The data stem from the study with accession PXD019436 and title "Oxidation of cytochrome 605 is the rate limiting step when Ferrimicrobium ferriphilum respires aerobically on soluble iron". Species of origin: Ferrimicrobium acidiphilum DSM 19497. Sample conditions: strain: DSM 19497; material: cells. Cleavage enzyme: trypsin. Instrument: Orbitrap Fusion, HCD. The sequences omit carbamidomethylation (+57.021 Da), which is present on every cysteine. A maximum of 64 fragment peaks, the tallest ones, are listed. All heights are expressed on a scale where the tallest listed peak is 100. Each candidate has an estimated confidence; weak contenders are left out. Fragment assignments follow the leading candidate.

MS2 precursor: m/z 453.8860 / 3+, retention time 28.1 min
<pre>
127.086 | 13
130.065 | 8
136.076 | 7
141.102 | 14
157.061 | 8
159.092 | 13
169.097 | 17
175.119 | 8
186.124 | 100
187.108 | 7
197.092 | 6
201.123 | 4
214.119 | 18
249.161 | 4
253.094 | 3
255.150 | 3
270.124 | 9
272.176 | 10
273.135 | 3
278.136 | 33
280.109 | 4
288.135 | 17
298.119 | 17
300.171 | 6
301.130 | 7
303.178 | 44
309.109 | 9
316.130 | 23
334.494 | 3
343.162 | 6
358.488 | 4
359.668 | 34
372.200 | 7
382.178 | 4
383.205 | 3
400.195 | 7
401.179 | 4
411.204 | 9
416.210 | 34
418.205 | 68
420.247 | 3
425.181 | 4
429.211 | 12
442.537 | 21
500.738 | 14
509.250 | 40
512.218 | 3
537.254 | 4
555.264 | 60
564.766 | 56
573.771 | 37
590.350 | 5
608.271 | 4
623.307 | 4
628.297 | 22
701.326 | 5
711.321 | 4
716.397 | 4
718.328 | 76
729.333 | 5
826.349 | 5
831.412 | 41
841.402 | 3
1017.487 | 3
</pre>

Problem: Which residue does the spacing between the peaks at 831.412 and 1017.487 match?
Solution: The gap comes to 186.075. The residue that fits is tryptophan (W), residue mass 186.079.

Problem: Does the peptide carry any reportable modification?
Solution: Yes, the peptide bears deamidation on N8.

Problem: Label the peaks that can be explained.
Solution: y1 (175.119); y3 (303.178); y4 (418.205); y5 (555.264); y5 2+ (278.136); y6 (718.328); y6 2+ (359.668); y7 (831.412); y7 2+ (416.210); y8 (1017.487); y8 2+ (509.250); y9 2+ (573.771); y10 2+ (623.307); b2 (214.119); b3 (343.162); y4-H2O (400.195); y4-NH3 (401.179); y8-NH3 2+ (500.738); y9-H2O 2+ (564.766); b2-NH3 (197.092); b4-NH3 (512.218); a2 (186.124); internal-HN[Deamidated] (253.094); internal-WL-CO (272.176); internal-YH-CO (273.135); internal-EW-CO (288.135); internal-EW-H2O (298.119); internal-WL (300.171); internal-YH (301.130); internal-EW (316.130); internal-EWL-H2O (411.204); internal-EWL (429.211); imm Y (136.076); imm W (159.092)

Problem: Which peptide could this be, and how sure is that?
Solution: NVEWLYHN[Deamidated]GAR (secure)

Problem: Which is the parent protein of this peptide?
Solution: p-aminobenzoate N-oxygenase AurF (FEAC_14740, A0A0D8FUP8), residues 150 to 160.

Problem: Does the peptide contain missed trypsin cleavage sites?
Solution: No missed cleavages.

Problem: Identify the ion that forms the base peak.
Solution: The peak at m/z 186.124 is assigned to a2, which represents the first 2 residues (NV), charge 1+, minus CO.

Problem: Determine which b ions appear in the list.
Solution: b2 and b3.